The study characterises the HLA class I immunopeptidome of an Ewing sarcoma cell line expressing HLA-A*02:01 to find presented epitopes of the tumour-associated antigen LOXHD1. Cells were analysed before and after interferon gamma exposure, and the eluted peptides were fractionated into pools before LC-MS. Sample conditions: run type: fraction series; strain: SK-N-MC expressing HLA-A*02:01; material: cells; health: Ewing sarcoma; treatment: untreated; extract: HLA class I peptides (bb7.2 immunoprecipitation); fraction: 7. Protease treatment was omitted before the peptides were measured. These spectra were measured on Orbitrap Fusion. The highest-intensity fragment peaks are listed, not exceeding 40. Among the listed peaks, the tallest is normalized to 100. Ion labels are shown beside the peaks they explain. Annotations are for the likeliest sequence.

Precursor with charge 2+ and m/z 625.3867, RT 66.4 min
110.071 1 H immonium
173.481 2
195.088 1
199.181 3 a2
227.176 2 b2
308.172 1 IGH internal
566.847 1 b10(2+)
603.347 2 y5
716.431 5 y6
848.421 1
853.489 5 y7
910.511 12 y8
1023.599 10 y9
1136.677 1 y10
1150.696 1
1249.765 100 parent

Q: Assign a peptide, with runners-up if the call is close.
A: {"LLIGHLERVTV": 0.99}